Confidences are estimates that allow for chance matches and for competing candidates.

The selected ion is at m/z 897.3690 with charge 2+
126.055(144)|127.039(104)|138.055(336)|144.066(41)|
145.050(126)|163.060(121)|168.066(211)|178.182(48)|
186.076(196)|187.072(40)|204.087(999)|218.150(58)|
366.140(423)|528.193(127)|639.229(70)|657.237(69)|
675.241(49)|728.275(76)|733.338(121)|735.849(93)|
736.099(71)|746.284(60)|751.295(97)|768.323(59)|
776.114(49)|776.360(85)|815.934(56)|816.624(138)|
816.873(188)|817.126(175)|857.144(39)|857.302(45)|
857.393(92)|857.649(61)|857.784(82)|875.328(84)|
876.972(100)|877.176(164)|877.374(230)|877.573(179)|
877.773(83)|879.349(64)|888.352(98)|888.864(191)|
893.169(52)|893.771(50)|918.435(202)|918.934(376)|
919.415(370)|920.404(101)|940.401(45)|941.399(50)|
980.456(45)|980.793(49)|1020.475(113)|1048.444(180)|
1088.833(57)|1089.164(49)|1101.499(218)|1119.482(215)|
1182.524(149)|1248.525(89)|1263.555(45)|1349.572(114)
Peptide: EEGETEAEGEGEEAEAK
P(correct): 99%
Mods: none; Elemental formula: C70H108N18O37; Mass error: +6.2 ppm; Bonds covered: 8 of 16; Peptide ends: one end was not made by the enzyme
Marked peaks: 218.150 is y(2); 528.193 is b(5)-H2O; 657.237 is b(6)-H2O; 675.241 is b(6); 728.275 is b(7)-H2O; 733.338 is y(7); 746.284 is b(7); 768.323 is y(15)^2; 875.328 is b(8); 888.352 is parent-H2O^2; 1048.444 is y(10); 1119.482 is y(11); 1248.525 is y(12); 1349.572 is y(13)

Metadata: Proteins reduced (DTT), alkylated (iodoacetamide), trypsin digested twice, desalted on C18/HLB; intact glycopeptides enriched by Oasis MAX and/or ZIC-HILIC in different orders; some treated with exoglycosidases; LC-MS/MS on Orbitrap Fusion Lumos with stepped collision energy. Recorded for this sample: organism: Mus musculus; material: brain; treatment: sialidase. Proteolysis was carried out with trypsin. Fragmentation: HCD; instrument: Orbitrap Fusion Lumos.